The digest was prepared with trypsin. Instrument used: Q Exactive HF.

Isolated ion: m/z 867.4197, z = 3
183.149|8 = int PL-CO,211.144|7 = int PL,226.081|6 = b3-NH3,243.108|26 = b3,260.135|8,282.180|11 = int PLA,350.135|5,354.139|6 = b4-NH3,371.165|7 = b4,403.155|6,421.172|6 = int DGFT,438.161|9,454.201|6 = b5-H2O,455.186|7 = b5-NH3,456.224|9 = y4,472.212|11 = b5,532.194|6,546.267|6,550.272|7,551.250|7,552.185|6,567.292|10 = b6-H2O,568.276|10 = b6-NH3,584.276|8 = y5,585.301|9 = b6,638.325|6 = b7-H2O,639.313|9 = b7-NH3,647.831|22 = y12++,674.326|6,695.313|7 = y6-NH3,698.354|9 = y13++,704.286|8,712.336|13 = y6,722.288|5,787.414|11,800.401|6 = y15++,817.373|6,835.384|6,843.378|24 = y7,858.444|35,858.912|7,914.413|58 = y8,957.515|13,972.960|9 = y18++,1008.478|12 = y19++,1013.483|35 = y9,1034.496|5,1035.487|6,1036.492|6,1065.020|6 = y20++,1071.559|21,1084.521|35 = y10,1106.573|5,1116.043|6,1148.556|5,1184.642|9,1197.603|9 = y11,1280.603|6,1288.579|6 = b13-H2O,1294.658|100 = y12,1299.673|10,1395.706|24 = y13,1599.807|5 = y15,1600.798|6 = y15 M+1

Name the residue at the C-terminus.
K (lysine).

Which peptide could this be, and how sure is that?
GANQTLATEDGFTPLAVAMQQGHDK, very high

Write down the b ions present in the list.
b3, b4, b5 and b6.

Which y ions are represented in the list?
y4, y5, y6, y7, y8, y9, y10, y11, y12, y13, y15, y18, y19 and y20.